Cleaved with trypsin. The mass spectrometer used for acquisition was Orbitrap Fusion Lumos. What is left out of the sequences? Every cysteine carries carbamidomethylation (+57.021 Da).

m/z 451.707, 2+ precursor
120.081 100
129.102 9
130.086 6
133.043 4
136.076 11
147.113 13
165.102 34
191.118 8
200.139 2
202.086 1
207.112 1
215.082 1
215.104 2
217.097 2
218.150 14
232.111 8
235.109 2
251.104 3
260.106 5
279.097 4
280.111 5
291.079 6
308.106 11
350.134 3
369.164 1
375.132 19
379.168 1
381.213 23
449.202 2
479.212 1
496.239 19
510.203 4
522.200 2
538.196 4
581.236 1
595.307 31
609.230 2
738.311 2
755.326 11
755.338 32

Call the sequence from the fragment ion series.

From precursor m/z 451.707 and charge 2+, the neutral mass comes to 901.399 Da.

The y series goes from the C-terminus, and its starting value is water plus a proton (19.018):
y1 147.113: +128.095 = K
y2 218.150: +71.037 = A
y3 381.213: +163.063 = Y
y4 496.239: +115.026 = D
y5 595.307: +99.068 = V
y6 755.338: +160.031 = C(+57.02)
The whole peptide (MH+) lies 147.07 above the last y ion, matching F

Series: b; read from: N-terminus; start: a proton (1.007):
b2 308.106: +307.099 = a gap (could be C(+57.02) + F, in either order)
b4 522.200: +214.094 = a gap (could be D + V, in either order)
Final b -> MH+ less water: 362.20 = a gap that this step does not resolve

Matched peptide: FCVDYAK. Calculated mass: 901.400 Da.

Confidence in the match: confident, 99%
Ion assignments: y1 at 147.113, y2 at 218.150, y3 at 381.213, y4 at 496.239, y5 at 595.307, y6 at 755.338, b2 at 308.106, b4 at 522.200, y1-H2O at 129.102, y1-NH3 at 130.086, y2-H2O at 200.139, y4-NH3 at 479.212, y6-NH3 at 738.311, y6-H2O^2 at 369.164, a2 at 280.111, internal YA-CO at 207.112, internal VD at 215.104, internal CV-CO at 232.111, internal YA at 235.109, internal DY-CO at 251.104, internal CV at 260.106, internal DY at 279.097, internal DYA at 350.134, internal CVD at 375.132, internal VDYA at 449.202, internal CVDY at 538.196, imm. F at 120.081, imm. C(cam) at 133.043, imm. Y at 136.076